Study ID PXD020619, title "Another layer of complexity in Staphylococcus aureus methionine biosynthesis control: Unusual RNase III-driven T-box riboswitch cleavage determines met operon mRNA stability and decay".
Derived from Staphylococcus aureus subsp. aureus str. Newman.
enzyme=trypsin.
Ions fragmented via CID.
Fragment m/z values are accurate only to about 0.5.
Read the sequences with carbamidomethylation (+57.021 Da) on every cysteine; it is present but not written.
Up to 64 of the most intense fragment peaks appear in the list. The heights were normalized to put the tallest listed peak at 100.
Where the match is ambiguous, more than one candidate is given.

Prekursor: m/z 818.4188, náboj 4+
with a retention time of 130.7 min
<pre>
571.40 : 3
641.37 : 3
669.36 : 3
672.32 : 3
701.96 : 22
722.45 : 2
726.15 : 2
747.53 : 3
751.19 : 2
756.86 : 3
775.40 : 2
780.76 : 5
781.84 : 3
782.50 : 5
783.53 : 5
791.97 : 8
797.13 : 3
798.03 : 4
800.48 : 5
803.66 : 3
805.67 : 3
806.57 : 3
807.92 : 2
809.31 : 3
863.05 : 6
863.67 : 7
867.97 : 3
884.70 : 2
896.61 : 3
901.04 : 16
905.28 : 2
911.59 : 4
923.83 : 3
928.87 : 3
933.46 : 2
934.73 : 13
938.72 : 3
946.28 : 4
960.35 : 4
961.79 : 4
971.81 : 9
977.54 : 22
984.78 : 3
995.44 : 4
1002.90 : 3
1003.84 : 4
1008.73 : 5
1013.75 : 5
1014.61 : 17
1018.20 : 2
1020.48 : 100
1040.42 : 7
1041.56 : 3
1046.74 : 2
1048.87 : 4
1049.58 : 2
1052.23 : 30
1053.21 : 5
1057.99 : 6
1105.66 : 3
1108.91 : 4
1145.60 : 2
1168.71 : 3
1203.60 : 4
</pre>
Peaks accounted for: 571.40 is b5, 701.96 is y18+++, 901.04 is y23+++, 934.73 is y24+++, 971.81 is b17++ or y25-NH3+++, 977.54 is y25+++, 1014.61 is y26-H2O+++ or y26-NH3+++, 1020.48 is y26+++, 1052.23 is y18++, 1168.71 is b10
Ranking:
- VIEQTINEKLPDDFQTAEFLLEHGQLDK: 99%
Modifications: none
Elemental formula: C146H228N36O49
Share of listed intensity explained: 55%
Protein: Acetyl-coenzyme A carboxylase carboxyl transferase subunit beta (accD, A6QHN5)
Taxon: Staphylococcus aureus
Order taken from the database: V1-I2, I6-L10, P11-K28